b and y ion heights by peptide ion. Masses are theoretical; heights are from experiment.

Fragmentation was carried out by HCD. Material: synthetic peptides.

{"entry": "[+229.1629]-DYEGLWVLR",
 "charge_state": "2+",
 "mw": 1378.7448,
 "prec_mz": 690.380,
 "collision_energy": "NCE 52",
 "peaks": {"175.119": [100, "y1"],"288.203": [14, "y2"],"345.197": [90, "b1"],"387.271": [6, "y3"],"508.260": [28, "b2"],"573.351": [2, "y4"],"637.303": [39, "b3"],"694.325": [85, "b4"],"743.456": [6, "y6"],"807.409": [18, "b5"],"1035.562": [3, "y8"]}}

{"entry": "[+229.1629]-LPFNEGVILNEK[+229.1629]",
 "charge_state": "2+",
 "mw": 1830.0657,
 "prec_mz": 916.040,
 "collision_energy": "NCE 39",
 "peaks": {"343.254": [100, "b1"],"376.276": [33, "y1"],"440.307": [5, "b2"],"505.318": [19, "y2"],"587.375": [7, "b3"],"619.361": [37, "y3"],"701.418": [8, "b4"],"732.445": [42, "y4"],"744.917": [6, "y11^2"],"830.461": [10, "b5"],"845.529": [39, "y5"],"887.482": [14, "b6"],"944.598": [7, "y6"],"986.551": [20, "b7"],"1001.619": [21, "y7"],"1099.635": [14, "b8"],"1130.662": [9, "y8"],"1212.719": [6, "b9"],"1244.705": [9, "y9"],"1326.762": [3, "b10"],"1391.773": [4, "y10"],"1455.804": [4, "b11"],"1488.826": [41, "y11"]}}

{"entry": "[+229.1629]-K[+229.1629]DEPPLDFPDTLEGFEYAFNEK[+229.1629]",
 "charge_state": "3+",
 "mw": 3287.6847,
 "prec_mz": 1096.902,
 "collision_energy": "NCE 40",
 "peaks": {"294.218": [2, "b1^2"],"351.731": [48, "b2^2"],"376.276": [29, "y1"],"416.252": [29, "b3^2"],"464.779": [33, "b4^2"],"505.318": [14, "y2"],"513.305": [8, "b5^2"],"569.847": [8, "b6^2"],"587.428": [10, "b1"],"619.361": [24, "y3"],"627.361": [100, "b7^2"],"700.895": [16, "b8^2"],"702.455": [49, "b2"],"749.421": [4, "b9^2"],"766.430": [26, "y4"],"806.935": [11, "b10^2"],"831.498": [33, "b3"],"837.467": [22, "y5"],"857.459": [4, "b11^2"],"928.550": [4, "b4"],"978.522": [2, "b13^2"],"1000.530": [17, "y6"],"1007.033": [2, "b14^2"],"1129.573": [10, "y7"],"1138.687": [5, "b6"],"1253.714": [33, "b7"],"1276.641": [5, "y8"],"1333.663": [13, "y9"],"1400.783": [9, "b8"],"1462.705": [5, "y10"],"1575.789": [1, "y11"],"1612.862": [2, "b10"]}}

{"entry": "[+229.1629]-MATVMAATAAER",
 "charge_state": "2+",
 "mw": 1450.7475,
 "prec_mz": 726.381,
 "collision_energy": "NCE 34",
 "peaks": {"175.119": [100, "y1"],"304.162": [6, "y2"],"361.211": [93, "b1"],"375.199": [12, "y3"],"432.248": [63, "b2"],"446.236": [7, "y4"],"533.295": [63, "b3"],"547.283": [11, "y5"],"618.321": [16, "y6"],"632.364": [65, "b4"],"689.358": [31, "y7"],"763.404": [57, "b5"],"820.398": [50, "y8"],"834.442": [48, "b6"],"905.479": [36, "b7"],"919.467": [35, "y9"],"1006.526": [24, "b8"],"1020.514": [56, "y10"],"1077.563": [7, "b9"],"1091.551": [85, "y11"],"1148.600": [18, "b10"],"1277.643": [31, "b11"]}}

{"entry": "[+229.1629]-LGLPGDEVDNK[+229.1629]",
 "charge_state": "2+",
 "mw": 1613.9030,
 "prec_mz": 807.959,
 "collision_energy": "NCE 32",
 "peaks": {"343.254": [35, "b1"],"376.276": [13, "y1"],"400.276": [40, "b2"],"490.319": [68, "y2"],"513.360": [100, "b3"],"551.783": [11, "y8^2"],"605.346": [16, "y3"],"608.325": [3, "y9^2"],"610.413": [2, "b4"],"667.434": [2, "b5"],"704.414": [9, "y4"],"782.461": [28, "b6"],"833.457": [27, "y5"],"911.504": [7, "b7"],"948.484": [4, "y6"],"1005.505": [6, "y7"],"1010.572": [4, "b8"],"1102.558": [83, "y8"],"1125.599": [26, "b9"],"1215.642": [4, "y9"],"1239.642": [4, "b10"],"1272.663": [17, "y10"]}}

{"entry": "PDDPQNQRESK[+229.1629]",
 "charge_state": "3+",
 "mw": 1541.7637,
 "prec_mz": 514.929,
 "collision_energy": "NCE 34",
 "peaks": {"213.087": [8, "b2"],"328.114": [14, "b3"],"374.729": [1, "y4^2"],"438.759": [2, "y5^2"],"463.308": [1, "y2"],"495.780": [5, "y6^2"],"559.809": [5, "y7^2"],"592.350": [2, "y3"],"608.336": [100, "y8^2"],"665.849": [24, "y9^2"],"723.363": [33, "y10^2"]}}

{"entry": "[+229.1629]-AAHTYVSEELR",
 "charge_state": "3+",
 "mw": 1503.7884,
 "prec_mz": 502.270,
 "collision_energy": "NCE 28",
 "peaks": {"175.119": [9, "y1"],"255.155": [57, "b3^2"],"288.203": [34, "y2"],"301.207": [2, "b1"],"305.679": [100, "b4^2"],"317.164": [1, "y5^2"],"366.698": [1, "y6^2"],"372.244": [24, "b2"],"387.211": [52, "b5^2"],"417.246": [8, "y3"],"436.745": [26, "b6^2"],"448.230": [1, "y7^2"],"480.261": [6, "b7^2"],"498.753": [3, "y8^2"],"509.303": [39, "b3"],"544.782": [5, "b8^2"],"546.288": [10, "y4"],"609.304": [9, "b9^2"],"610.351": [8, "b4"],"633.320": [69, "y5"],"665.846": [1, "b10^2"],"732.389": [53, "y6"],"773.414": [2, "b5"],"895.452": [23, "y7"],"996.500": [7, "y8"]}}

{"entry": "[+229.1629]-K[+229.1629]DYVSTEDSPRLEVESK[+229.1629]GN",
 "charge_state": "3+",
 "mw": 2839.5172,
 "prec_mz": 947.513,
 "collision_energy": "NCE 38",
 "peaks": {"133.061": [3, "y1"],"351.731": [10, "b2^2"],"433.263": [5, "b3^2"],"482.797": [5, "b4^2"],"526.313": [7, "b5^2"],"547.340": [8, "y3"],"576.837": [3, "b6^2"],"587.428": [22, "b1"],"634.372": [21, "y4"],"641.358": [5, "b7^2"],"679.385": [14, "y10^2"],"698.872": [34, "b8^2"],"702.455": [60, "b2"],"722.901": [100, "y11^2"],"742.388": [9, "b9^2"],"763.415": [13, "y5"],"780.415": [11, "y12^2"],"862.483": [17, "y6"],"865.518": [15, "b3"],"868.965": [3, "b11^2"],"895.460": [7, "y14^2"],"938.976": [8, "y15^2"],"964.587": [12, "b4"],"990.028": [6, "b13^2"],"991.526": [8, "y7"],"1051.619": [6, "b5"],"1070.042": [14, "y17^2"],"1104.083": [8, "b15^2"],"1104.610": [11, "y8"],"1127.555": [5, "y18^2"],"1281.709": [7, "b7"],"1396.736": [43, "b8"],"1444.796": [6, "y11"]}}

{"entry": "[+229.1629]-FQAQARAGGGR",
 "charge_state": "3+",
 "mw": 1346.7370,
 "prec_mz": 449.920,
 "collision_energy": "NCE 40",
 "peaks": {"175.119": [100, "y1"],"232.140": [8, "y2"],"289.162": [13, "y3"],"322.683": [5, "y7^2"],"346.183": [54, "y4"],"377.239": [53, "b1"],"417.220": [92, "y5"],"422.231": [10, "y9^2"],"466.269": [5, "b6^2"],"486.260": [16, "y10^2"],"505.297": [89, "b2"],"573.322": [12, "y6"],"576.334": [50, "b3"],"587.320": [9, "b10^2"],"704.393": [24, "b4"],"775.430": [11, "b5"]}}

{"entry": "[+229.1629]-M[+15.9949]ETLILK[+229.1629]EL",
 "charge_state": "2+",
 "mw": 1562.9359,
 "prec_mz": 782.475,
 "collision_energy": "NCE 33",
 "peaks": {"377.206": [46, "b1"],"506.248": [33, "b2"],"607.296": [19, "b3"],"618.402": [77, "y3"],"652.407": [63, "b7^2"],"716.928": [91, "b8^2"],"720.380": [29, "b4"],"731.486": [100, "y4"],"833.464": [41, "b5"],"844.570": [50, "y5"],"946.548": [23, "b6"],"957.655": [41, "y6"],"1058.702": [41, "y7"],"1187.745": [36, "y8"]}}

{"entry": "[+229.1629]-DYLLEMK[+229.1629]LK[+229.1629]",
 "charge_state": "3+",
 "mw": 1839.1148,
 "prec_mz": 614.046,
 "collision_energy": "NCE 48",
 "peaks": {"345.197": [100, "b1"],"376.276": [47, "y1"],"423.812": [3, "y3^2"],"489.360": [24, "y2"],"508.260": [52, "b2"],"553.854": [2, "y5^2"],"610.396": [3, "y6^2"],"621.345": [40, "b3"],"666.938": [1, "y7^2"],"676.388": [3, "b7^2"],"734.429": [18, "b4"],"748.470": [3, "y8^2"],"846.618": [3, "y3"],"863.471": [22, "b5"],"977.658": [2, "y4"],"994.512": [5, "b6"],"1106.701": [2, "y5"],"1219.785": [1, "y6"]}}

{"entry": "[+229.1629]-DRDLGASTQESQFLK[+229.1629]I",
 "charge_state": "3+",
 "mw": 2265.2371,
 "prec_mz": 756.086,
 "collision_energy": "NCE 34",
 "peaks": {"132.102": [2, "y1"],"251.153": [4, "b2^2"],"308.666": [49, "b3^2"],"345.197": [17, "b1"],"365.208": [3, "b4^2"],"393.719": [7, "b5^2"],"429.238": [10, "b6^2"],"472.754": [13, "b7^2"],"489.360": [100, "y2"],"523.277": [18, "b8^2"],"587.307": [48, "b9^2"],"602.444": [70, "y3"],"616.325": [13, "b3"],"651.828": [60, "b10^2"],"695.344": [31, "b11^2"],"749.512": [55, "y4"],"759.373": [32, "b12^2"],"786.431": [3, "b5"],"832.908": [10, "b13^2"],"857.468": [6, "b6"],"877.571": [14, "y5"],"889.450": [5, "b14^2"],"944.500": [6, "b7"],"961.531": [1, "y15^2"],"964.603": [22, "y6"],"1045.548": [5, "b8"],"1093.646": [8, "y7"],"1173.606": [4, "b9"],"1221.704": [2, "y8"],"1302.649": [5, "b10"],"1389.681": [2, "b11"],"1517.739": [1, "b12"]}}